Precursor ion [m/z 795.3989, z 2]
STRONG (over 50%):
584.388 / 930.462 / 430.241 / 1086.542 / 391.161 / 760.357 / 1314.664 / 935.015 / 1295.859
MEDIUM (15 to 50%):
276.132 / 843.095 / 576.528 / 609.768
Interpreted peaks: y4 (430.241), y7 (760.357), y8 (930.462), y10 (1086.542), y12 (1314.664), b2 (276.132), b3 (391.161)
Rank 1: FQDLGVK[Acetyl]NSEPSAR (confidence 90%)
Modifications: acetylation on K7
Molecular formula: C68H108N20O24
Precursor error: -0.8 ppm
Explained intensity: 57%
Backbone bonds with an ion: 6 of 13
Observed mass: 1588.783 Da
Stretches of unproven order: F1-Q2, G5-V6, N8-E10, P11-R14

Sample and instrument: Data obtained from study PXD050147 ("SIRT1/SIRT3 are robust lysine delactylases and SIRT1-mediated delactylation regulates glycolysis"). Taxon: Homo sapiens. HepG2 cell lysates were digested in solution with trypsin. Peptides were enriched with pan anti-Kla or pan anti-Kac antibody beads in NETN buffer, eluted with 0.1% TFA, and analysed label-free on a Q Exactive HF. The sample: strain: HepG2; material: cells; health: hepatoblastoma; genotype: wild type; extract: lysine acetylation peptide enrichment (pan anti-Kac). Peptides were produced with trypsin as the protease. The peptide ions were fragmented by HCD; the mass spectrometer was Q Exactive HF.